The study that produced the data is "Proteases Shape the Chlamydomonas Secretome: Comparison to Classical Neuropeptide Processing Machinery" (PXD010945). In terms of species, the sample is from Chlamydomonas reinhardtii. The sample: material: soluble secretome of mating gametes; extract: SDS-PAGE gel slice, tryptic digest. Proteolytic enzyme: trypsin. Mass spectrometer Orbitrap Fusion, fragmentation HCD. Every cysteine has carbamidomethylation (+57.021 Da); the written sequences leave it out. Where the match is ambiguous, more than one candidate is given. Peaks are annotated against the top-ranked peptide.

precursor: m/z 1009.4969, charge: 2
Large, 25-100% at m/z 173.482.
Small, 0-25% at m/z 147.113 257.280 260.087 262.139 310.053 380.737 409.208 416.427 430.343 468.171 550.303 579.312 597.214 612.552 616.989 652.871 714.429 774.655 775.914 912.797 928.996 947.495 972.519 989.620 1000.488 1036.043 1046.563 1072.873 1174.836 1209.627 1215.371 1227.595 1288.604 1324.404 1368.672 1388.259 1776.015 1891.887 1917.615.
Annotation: 147.113 y1 | 260.087 SGD internal | 262.139 y2 | 409.208 y3 | 468.171 b5 | 579.312 y5 | 597.214 b6 | 775.914 y13++ | 947.495 y8 | 1000.488 precursor-H2O++ | 1046.563 y9 | 1209.627 y10 | 1227.595 b11
Hits:
1. (-17.03)-QPSGDEVLYVRPDAVFDK	confident, 99%
Mods: cyclisation to pyroglutamate on the N-terminus | Precursor error: -0.0 ppm | Bonds covered: 10 of 17 | Neutral mass: 2016.979 Da | Order not fixed by the main ion series: Q1-D5, V7-L8, P12-D13, A14-V15